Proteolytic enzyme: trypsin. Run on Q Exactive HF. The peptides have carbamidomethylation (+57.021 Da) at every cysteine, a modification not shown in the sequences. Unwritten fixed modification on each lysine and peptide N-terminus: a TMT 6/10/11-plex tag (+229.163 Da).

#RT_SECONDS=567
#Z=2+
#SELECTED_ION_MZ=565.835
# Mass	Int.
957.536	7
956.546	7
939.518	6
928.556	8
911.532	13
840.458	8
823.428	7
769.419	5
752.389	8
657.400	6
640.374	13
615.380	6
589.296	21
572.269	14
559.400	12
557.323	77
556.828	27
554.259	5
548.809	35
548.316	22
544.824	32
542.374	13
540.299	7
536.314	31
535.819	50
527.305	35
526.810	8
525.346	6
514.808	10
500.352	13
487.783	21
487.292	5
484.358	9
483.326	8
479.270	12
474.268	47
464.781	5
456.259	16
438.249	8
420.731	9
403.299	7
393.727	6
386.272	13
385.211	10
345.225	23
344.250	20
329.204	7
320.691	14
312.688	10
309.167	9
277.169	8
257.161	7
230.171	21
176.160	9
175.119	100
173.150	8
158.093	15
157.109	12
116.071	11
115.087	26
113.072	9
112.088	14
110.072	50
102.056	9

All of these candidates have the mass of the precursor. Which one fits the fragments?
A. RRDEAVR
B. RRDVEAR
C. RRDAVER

Pick A, RRDEAVR.

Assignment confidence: 95%
Annotation: y1+ at 175.119, y3+ at 345.225, y4+ at 474.268, y5+ at 589.296, b1+ at 386.272, b2+ at 542.374, b3+ at 657.400, b4++ at 393.727, b6+ at 956.546, y1-H2O+ at 157.109, y1-NH3+ at 158.093, y2-NH3+ at 257.161, y4-H2O+ at 456.259, y5-NH3+ at 572.269, b2-NH3+ at 525.346, b3-NH3+ at 640.374, b4-NH3+ at 769.419, b4-NH3++ at 385.211, b5-NH3+ at 840.458, b5-NH3++ at 420.731, b6-NH3+ at 939.518, a6+ at 928.556, precursor-H2O++ at 556.828, precursor-NH3++ at 557.323, E immonium at 102.056, R-NH3 immonium at 112.088, tag ion at 230.171